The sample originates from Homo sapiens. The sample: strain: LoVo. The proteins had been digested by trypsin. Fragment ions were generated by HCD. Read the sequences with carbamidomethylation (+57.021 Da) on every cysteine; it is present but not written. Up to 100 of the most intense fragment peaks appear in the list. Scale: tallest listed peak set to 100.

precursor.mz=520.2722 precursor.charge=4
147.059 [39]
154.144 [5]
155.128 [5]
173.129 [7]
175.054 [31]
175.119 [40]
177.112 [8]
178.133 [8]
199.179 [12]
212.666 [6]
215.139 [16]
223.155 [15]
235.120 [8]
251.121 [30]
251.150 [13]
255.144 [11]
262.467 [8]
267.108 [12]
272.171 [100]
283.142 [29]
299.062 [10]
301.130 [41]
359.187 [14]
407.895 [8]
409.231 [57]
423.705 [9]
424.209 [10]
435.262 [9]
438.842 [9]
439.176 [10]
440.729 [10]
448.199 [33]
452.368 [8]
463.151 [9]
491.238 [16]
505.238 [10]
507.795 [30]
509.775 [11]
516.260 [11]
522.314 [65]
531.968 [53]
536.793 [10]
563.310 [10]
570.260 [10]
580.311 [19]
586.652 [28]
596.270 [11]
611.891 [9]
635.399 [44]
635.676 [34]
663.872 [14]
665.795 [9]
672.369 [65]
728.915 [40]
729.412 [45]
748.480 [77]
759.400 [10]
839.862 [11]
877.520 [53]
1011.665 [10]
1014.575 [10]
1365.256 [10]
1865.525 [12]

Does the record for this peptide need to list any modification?
Yes, record carbamylation on the N-terminus.

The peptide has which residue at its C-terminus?
Arginine (R)

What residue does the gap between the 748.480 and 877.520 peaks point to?
Observed difference: 129.040. Matching residue: glutamate (E). Residue mass: 129.043.

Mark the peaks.
a1: 147.059
b1: 175.054
y1: 175.119
HI-CO internal: 223.155
HP internal: 235.120
HI internal: 251.150
y2-NH3: 255.144
EH internal: 267.108
y2: 272.171
YH internal: 301.130
y3: 409.231
FYH internal: 448.199
y8^2: 507.795
y4: 522.314
y13^3: 531.968
y9-H2O^2: 563.310
y5: 635.399
b10^2: 665.795
y11^2: 672.369
y12^2: 728.915
y12^2+i: 729.412
y6: 748.480
y7: 877.520
y8: 1014.575

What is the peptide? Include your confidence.
* [Carbamyl]-MFYHISLEHEILLHPR, 99%

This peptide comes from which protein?
DNA-directed RNA polymerase II subunit RPB7 (POLR2G, P62487), residues 1 to 16.

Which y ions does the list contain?
y1, y2, y3, y4, y5, y6, y7, y8, y11, y12 and y13.

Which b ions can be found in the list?
b1 and b10.

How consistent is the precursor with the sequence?
The expected m/z is 520.2715, making the error +1.4 ppm.